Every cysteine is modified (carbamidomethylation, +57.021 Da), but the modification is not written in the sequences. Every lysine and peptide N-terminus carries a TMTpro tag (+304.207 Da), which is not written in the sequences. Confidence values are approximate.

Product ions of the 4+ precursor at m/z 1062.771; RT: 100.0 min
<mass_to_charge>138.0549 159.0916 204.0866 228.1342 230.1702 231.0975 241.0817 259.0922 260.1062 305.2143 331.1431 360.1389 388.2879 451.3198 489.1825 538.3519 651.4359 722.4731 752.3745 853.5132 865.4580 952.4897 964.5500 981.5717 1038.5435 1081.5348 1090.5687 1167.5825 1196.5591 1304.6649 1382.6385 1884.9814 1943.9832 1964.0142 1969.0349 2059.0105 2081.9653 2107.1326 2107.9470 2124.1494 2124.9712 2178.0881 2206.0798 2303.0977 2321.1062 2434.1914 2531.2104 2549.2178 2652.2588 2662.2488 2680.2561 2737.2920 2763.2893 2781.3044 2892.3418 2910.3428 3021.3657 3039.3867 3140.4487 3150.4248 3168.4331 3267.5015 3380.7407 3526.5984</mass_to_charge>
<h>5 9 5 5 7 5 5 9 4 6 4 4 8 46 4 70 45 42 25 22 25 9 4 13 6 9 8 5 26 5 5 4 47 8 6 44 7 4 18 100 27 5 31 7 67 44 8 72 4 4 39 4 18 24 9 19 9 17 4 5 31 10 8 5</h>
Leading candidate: GSSTDISEDWEKDFDLDMTEEEVQMALSK
Reliability: high, 99%
Formula: C164[13C]21H290N36[15N]6O66S2; Calculated monoisotopic mass: 4247.0595 Da; Intensity explained: 80%; Bond coverage: 23 of 28; Protein's organism: Rattus norvegicus; Order not fixed by the main ion series: G1-D5, E11-K12
Fragment annotation: {"159.09": "immonium W", "228.13": "int(VQ)", "231.10": "int(TE)", "241.08": "int(EE-18)", "259.09": "int(EE)", "260.11": "int(QM)", "305.21": "intact tag", "331.14": "int(QMA)", "360.14": "int(TEE)", "451.32": "y1", "489.18": "int(TEEE)", "538.35": "y2", "651.44": "y3", "722.47": "y4", "752.37": "b5", "853.51": "y5", "865.46": "b6", "952.49": "b7", "964.55": "y6-17", "981.57": "y6", "1081.53": "b8", "1196.56": "b9", "1382.64": "b10", "1943.98": "b12", "2059.01": "b13", "2178.09": "a14", "2206.08": "b14", "2303.10": "b15-18", "2321.11": "b15", "2434.19": "b16", "2531.21": "b17-18", "2549.22": "b17", "2652.26": "a18", "2662.25": "b18-18", "2680.26": "b18", "2763.29": "b19-18", "2781.30": "b19", "2892.34": "b20-18", "2910.34": "b20", "3021.37": "b21-18", "3039.39": "b21", "3140.45": "a22", "3150.42": "b22-18", "3168.43": "b22", "3267.50": "b23", "3526.60": "b25"}

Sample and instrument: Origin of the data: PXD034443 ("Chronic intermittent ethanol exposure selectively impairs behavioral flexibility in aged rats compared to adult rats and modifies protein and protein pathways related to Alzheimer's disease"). Sample: Rattus norvegicus. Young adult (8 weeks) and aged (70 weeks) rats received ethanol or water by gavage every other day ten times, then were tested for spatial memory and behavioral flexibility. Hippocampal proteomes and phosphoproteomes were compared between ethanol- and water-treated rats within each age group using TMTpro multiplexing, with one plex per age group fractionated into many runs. Conditions of this sample: material: hippocampus; time: young adult (8 weeks old at start); tmt mix: ethanol gavage and water gavage rats; fraction: 15. Digestion protease: trypsin. Acquired on Q Exactive HF.